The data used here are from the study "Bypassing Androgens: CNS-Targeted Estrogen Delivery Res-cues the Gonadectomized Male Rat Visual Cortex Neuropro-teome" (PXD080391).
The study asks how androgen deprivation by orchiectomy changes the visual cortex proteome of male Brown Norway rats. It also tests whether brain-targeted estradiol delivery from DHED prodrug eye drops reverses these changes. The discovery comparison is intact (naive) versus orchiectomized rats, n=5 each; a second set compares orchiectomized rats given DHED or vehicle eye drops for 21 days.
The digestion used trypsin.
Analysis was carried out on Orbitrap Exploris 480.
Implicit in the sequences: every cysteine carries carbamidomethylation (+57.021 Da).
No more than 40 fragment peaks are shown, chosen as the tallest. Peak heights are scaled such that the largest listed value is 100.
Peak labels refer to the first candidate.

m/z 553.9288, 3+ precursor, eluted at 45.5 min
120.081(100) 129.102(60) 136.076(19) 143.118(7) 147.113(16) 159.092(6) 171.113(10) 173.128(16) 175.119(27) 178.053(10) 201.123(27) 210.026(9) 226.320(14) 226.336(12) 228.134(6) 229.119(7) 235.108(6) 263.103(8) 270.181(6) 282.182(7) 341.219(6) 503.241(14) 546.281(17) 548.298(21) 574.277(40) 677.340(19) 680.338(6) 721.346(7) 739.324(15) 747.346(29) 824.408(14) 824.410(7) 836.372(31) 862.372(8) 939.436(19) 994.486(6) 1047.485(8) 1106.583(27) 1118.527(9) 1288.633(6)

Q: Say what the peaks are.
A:
ion	m/z
y1 +R	175.119
y4 +NMK	548.298
y5 +E	677.340
y6 +F	824.408
y7 +D	939.436
b5	503.241
b6 +A	574.277
b7 +F	721.346
b8 +D	836.372
a6	546.281
FD-CO internal	235.108
FD internal	263.103
F immonium	120.081

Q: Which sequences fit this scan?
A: RMAGSAFDFENMKR
How sure: firm, 99%

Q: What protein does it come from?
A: Rab GDP dissociation inhibitor alpha (Gdi1, P50398), residues 423 to 436.

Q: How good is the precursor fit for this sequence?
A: The error is -0.7 ppm, given a calculated m/z of 553.9292.